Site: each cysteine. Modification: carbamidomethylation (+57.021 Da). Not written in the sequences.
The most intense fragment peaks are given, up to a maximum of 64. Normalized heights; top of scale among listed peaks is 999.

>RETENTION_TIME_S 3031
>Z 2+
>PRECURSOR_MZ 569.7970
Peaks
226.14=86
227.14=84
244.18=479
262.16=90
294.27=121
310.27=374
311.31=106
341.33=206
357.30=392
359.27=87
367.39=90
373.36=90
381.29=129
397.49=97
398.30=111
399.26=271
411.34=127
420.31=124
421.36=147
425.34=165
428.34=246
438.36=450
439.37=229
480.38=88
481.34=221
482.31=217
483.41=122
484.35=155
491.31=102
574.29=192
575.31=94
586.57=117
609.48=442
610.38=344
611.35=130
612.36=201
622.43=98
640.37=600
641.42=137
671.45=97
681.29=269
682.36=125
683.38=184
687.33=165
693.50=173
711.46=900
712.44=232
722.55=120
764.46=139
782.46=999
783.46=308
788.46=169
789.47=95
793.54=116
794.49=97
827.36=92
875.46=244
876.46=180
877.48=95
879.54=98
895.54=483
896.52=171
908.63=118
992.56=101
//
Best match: DQLAAIADGHK 99%
Mass error: +1.4 ppm | Cleavages seen: 8 of 10 | From protein: Aconitate hydratase A (leuC, Q6MJJ3) | Position in protein: 284-294 | Organism: Bdellovibrio bacteriovorus | Observed mass: 1137.579 Da | Order taken from the database: D1-Q2, G9-H10
Ions assigned: 341.33 is y3 | 640.37 is y6 | 711.46 is y7 | 782.46 is y8 | 895.54 is y9 | 244.18 is b2 | 357.30 is b3 | 428.34 is b4 | 612.36 is b6 | 683.38 is b7 | 992.56 is b10 | 622.43 is y6-18 | 764.46 is y8-18 | 226.14 is b2-18 | 411.34 is b4-17 | 481.34 is b5-18 | 641.42 is y6 isotope | 712.44 is y7 isotope | 783.46 is y8 isotope | 896.52 is y9 isotope

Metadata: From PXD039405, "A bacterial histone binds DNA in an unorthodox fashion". Recorded for this sample: organism: Bdellovibrio bacteriovorus; material: cells; extract: sucrose gradient top fraction (soluble cytosolic proteins); method: LTQ Orbitrap Velos, CID, 120 min stepped gradient. Digestion was done with trypsin. Fragment ions were generated by CID. MS2 resolution: low (0.5 m/z tolerance).